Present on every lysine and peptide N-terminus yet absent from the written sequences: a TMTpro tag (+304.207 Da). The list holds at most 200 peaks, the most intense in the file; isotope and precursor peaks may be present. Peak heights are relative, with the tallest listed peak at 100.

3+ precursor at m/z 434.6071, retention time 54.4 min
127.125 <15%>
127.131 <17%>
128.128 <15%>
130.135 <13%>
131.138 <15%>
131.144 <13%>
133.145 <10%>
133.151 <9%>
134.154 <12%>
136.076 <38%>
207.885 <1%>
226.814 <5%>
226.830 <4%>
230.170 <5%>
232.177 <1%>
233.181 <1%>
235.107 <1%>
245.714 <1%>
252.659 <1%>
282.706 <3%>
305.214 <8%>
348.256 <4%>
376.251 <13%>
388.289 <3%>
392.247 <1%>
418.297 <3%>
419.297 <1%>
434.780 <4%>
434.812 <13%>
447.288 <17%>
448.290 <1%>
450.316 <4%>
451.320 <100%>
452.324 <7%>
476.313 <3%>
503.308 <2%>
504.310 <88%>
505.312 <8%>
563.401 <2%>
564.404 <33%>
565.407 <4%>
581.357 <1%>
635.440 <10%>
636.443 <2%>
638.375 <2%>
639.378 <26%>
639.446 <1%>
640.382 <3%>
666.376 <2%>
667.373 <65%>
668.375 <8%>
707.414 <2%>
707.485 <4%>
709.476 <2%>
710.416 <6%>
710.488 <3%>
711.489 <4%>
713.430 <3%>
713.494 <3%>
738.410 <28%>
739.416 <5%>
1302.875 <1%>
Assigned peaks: 451.320 y1+; 564.404 y2+; 282.706 y2++; 635.440 y3+; 376.251 b1+; 447.288 b2+; 504.310 b3+; 667.373 b4+; 738.410 b5+; 348.256 a1+; 476.313 a3+; 639.378 a4+; 710.416 a5+; 235.107 internal-YA; 136.076 Y immonium; 305.214 tag ion; 127.125 reporter; 127.131 reporter; 128.128 reporter; 130.135 reporter; 131.138 reporter; 131.144 reporter; 133.145 reporter; 133.151 reporter; 134.154 reporter; 448.290 b2+ isotope; 452.324 y1+ isotope; 505.312 b3+ isotope; 565.407 y2+ isotope; 636.443 y3+ isotope; 640.382 a4+ isotope; 668.375 b4+ isotope; 739.416 b5+ isotope
Interpretation: AAGYALK
Match probability: 99%
Modified residues: only the fixed ones
Elemental formula: C48[13C]14H102N10[15N]4O15
Share of listed intensity explained: 88%
Backbone bonds with an ion: 6 of 6
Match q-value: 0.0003
Source protein: TolQ protein (tolQ, Q6MQI9)
Protein positions: 79-85
Neutral mass: 1300.799 Da

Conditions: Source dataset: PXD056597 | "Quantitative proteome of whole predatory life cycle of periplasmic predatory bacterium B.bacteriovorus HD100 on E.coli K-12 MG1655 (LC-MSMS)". Sample source (organism): Bdellovibrio bacteriovorus HD100. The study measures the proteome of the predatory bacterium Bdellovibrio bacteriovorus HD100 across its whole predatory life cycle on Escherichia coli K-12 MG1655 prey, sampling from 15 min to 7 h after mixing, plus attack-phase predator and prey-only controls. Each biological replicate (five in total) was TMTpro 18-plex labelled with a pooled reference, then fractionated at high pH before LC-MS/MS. Sample details: strain: HD100 and K-12 MG1655; material: cell pellet; genotype: wild type; medium: Ca/HEPES buffer. Proteins were cut into peptides with trypsin. What were the spectra measured on? Orbitrap Fusion Lumos.